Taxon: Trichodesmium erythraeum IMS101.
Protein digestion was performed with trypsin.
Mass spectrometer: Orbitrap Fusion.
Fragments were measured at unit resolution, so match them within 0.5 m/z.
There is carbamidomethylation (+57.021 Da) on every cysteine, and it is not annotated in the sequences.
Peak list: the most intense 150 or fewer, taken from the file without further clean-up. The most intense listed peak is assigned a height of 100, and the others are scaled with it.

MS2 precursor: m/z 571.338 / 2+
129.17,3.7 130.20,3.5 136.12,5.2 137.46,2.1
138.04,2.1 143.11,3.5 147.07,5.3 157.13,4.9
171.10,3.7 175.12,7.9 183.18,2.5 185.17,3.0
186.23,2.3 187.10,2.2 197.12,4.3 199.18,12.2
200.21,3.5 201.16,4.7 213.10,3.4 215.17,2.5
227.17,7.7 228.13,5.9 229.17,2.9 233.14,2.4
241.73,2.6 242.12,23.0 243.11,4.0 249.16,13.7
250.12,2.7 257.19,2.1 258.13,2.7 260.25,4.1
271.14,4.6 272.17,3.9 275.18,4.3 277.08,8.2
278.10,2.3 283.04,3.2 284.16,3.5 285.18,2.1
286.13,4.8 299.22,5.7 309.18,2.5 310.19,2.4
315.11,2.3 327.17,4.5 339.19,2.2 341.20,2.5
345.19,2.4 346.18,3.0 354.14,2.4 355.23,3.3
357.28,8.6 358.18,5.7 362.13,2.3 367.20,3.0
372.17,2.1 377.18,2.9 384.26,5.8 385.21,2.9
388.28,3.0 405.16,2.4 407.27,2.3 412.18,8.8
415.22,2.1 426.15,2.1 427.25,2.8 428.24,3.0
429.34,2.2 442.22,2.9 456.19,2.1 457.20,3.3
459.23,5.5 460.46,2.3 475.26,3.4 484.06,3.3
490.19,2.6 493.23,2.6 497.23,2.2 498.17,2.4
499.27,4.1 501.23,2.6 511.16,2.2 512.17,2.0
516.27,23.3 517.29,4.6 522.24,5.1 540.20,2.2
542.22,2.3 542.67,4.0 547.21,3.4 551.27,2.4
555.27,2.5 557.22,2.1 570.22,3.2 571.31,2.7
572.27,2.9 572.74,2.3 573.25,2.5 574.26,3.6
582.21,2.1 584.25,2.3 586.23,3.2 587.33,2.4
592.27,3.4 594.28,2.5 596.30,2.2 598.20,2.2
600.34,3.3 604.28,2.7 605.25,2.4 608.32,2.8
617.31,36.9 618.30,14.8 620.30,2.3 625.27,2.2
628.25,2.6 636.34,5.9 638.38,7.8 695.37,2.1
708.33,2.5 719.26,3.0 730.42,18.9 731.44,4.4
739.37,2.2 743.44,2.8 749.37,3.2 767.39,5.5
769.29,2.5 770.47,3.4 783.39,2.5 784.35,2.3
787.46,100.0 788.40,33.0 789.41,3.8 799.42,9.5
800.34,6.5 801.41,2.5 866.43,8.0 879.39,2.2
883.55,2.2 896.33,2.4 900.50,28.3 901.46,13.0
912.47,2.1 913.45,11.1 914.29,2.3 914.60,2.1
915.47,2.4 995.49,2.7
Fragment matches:
y8	787.46
y6	617.31
y8 13C	788.40
y9	900.50
y5	516.27
b3	242.12
y7	730.42
y6 13C	618.30
y9 13C	901.46
b5	412.18
y1	175.12
y4	459.23
y5 13C	517.29
y7 13C	731.44
b4	355.23
b7-H2O	608.32
Interpretation: GAILGITGGVQR
Certainty: very strong
Not ruled out: none
PTMs: none; Chemical formula: C49H88N16O15; Theoretical neutral mass: 1140.6615 Da; Intensity explained: 41%; Bond coverage: 7 of 11; Protein match: Glycerol kinase (glpK, Q10Y19); Taxon: Trichodesmium erythraeum; Measured neutral mass: 1140.661 Da; Residues whose order the peaks leave open: G1-I3, G9-Q11